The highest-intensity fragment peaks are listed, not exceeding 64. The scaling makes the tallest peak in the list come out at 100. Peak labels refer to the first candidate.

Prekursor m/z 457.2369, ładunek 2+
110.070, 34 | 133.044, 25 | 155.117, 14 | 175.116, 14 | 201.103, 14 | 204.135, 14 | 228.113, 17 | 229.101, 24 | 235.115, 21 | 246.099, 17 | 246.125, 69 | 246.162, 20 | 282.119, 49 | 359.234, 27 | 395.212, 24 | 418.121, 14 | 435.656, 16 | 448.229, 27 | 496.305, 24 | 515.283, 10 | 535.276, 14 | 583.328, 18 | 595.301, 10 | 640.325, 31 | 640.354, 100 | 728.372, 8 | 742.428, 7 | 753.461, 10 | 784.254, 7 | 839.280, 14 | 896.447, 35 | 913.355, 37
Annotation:
- 175.116: y(1) +R
- 359.234: y(3) +LA
- 496.305: y(4) +H
- 583.328: y(5) +S
- 640.354: y(6) +G
- 133.044: a(1)
- 246.125: a(2)
- 448.229: prec-H2O++
- 282.119: internal-GSH
- 110.070: Imm-H
Candidate sequences:
* C[Carbamidomethyl]LGSHLAR [99%]
Modified residues: carbamidomethylation on C1 | Formula: C37H64N14O11S | Explained intensity: 51% | Bond coverage: 5 of 7 | Observed mass: 912.459 Da

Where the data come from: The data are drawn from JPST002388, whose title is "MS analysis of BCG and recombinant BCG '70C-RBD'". Recorded for this sample: organism: Mycobacterium bovis BCG; medium: Sauton medium; extract: SDS-PAGE gel band, in-gel trypsin digest. Proteins were proteolysed with trypsin. Run on TripleTOF 5600.